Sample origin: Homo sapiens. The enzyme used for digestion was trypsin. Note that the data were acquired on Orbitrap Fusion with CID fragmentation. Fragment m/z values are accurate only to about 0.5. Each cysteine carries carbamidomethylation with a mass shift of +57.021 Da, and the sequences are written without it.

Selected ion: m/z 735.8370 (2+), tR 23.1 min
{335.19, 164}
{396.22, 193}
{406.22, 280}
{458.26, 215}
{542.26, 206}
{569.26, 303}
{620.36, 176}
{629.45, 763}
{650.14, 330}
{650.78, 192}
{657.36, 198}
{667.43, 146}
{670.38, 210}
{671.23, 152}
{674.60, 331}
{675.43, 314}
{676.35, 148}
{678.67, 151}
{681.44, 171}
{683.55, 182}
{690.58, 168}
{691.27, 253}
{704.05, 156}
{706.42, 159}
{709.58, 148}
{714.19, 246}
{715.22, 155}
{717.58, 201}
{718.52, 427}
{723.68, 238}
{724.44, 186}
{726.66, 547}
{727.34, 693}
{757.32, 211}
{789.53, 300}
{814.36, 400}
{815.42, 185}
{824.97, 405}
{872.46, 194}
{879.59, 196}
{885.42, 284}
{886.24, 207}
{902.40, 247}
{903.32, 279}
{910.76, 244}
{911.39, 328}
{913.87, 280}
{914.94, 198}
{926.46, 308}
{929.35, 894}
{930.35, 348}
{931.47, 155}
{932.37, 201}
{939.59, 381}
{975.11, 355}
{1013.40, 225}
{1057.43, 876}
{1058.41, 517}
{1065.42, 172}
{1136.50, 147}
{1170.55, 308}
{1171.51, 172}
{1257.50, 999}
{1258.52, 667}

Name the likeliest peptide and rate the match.
NVSLQDSGTYACR - 99%

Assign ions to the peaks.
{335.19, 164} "y2"
{396.22, 193} "b4-H2O"
{406.22, 280} "y3"
{458.26, 215} "?"
{542.26, 206} "b5"
{569.26, 303} "y4"
{620.36, 176} "?"
{629.45, 763} "y11++"
{650.14, 330} "?"
{650.78, 192} "?"
{657.36, 198} "b6"
{667.43, 146} "?"
{670.38, 210} "y5"
{671.23, 152} "?"
{674.60, 331} "?"
{675.43, 314} "?"
{676.35, 148} "?"
{678.67, 151} "?"
{681.44, 171} "?"
{683.55, 182} "?"
{690.58, 168} "?"
{691.27, 253} "?"
{704.05, 156} "?"
{706.42, 159} "?"
{709.58, 148} "?"
{714.19, 246} "?"
{715.22, 155} "?"
{717.58, 201} "?"
{718.52, 427} "?"
{723.68, 238} "?"
{724.44, 186} "?"
{726.66, 547} "prec-H2O++"
{727.34, 693} "y6"
{757.32, 211} "?"
{789.53, 300} "?"
{814.36, 400} "y7"
{815.42, 185} "y7 isotope"
{824.97, 405} "?"
{872.46, 194} "?"
{879.59, 196} "?"
{885.42, 284} "b9-NH3"
{886.24, 207} "b9-NH3 isotope"
{902.40, 247} "b9"
{903.32, 279} "?"
{910.76, 244} "?"
{911.39, 328} "?"
{913.87, 280} "?"
{914.94, 198} "?"
{926.46, 308} "?"
{929.35, 894} "y8"
{930.35, 348} "y8 isotope"
{931.47, 155} "?"
{932.37, 201} "?"
{939.59, 381} "?"
{975.11, 355} "?"
{1013.40, 225} "?"
{1057.43, 876} "y9"
{1058.41, 517} "y9 isotope"
{1065.42, 172} "b10"
{1136.50, 147} "b11"
{1170.55, 308} "y10"
{1171.51, 172} "y10 isotope"
{1257.50, 999} "y11"
{1258.52, 667} "y11 isotope"

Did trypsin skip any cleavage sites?
Zero missed sites.